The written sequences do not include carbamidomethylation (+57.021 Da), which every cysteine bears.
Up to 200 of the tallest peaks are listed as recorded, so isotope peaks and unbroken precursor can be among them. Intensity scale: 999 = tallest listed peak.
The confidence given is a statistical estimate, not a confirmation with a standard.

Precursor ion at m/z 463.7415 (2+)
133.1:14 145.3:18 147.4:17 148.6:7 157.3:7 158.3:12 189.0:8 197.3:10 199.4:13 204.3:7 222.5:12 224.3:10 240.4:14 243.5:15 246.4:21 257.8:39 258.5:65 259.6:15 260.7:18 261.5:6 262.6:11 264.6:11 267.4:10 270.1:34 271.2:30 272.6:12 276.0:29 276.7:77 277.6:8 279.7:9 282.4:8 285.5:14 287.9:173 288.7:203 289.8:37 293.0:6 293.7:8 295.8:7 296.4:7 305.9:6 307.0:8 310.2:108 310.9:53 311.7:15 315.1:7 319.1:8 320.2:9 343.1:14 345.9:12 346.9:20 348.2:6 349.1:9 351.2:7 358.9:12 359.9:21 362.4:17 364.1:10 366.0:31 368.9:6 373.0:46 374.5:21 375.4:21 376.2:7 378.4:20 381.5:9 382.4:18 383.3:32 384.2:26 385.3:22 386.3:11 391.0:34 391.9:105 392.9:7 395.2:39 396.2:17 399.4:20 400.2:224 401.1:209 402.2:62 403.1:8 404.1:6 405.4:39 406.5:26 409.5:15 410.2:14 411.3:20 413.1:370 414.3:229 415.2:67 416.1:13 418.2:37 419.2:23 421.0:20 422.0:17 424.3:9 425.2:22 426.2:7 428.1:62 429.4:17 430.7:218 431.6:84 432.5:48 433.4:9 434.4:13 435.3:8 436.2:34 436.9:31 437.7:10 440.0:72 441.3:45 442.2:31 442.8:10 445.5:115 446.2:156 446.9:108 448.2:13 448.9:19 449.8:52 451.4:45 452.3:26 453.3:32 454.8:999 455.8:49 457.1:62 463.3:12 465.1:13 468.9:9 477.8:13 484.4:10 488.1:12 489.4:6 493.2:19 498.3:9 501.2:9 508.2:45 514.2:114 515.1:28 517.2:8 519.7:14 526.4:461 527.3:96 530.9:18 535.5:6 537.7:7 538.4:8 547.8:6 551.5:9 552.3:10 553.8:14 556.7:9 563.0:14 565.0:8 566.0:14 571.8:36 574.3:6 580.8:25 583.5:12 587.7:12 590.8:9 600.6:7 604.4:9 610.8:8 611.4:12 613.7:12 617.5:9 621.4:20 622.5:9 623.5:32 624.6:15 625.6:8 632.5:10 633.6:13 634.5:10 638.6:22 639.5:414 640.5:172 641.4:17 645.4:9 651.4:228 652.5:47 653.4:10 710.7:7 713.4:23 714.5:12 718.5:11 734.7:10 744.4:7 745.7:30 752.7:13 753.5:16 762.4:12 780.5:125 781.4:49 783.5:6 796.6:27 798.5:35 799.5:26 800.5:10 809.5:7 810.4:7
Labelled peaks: 454.8 [precursor-H2O^2]; 526.4 [y(4)]; 639.5 [y(5)]; 413.1 [y(3)]; 651.4 [b(5)]; 400.2 [y(6)^2]; 287.9 [b(2)]; 640.5 [y(5) M+1]; 780.5 [b(6)]; 514.2 [b(4)]; 527.3 [y(4) M+1]; 652.5 [b(5) M+1]; 395.2 [y(3)-H2O]; 270.1 [b(2)-H2O]; 383.3 [b(3)-H2O]; 515.1 [b(4) M+1]
Leading candidate: [+27.9949]-VCLLHEK - 0.85
Modifications: formylation on the N-terminus | Elemental formula: C40H67N11O12S | Monoisotopic mass: 925.4691 Da | Mass error: -0.7 ppm | Intensity explained: 43% | Taxon: Mus musculus | Stretches of unproven order: none

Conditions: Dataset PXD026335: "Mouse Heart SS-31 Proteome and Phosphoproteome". The material is from Mus musculus. Experimental condition: material: heart; extract: phosphopeptide enrichment (Fe-IMAC); method: LTQ Orbitrap Velos, CID ion trap MS/MS. Enzyme: trypsin. Fragmentation = CID. MS2 resolution: low (0.5 m/z tolerance).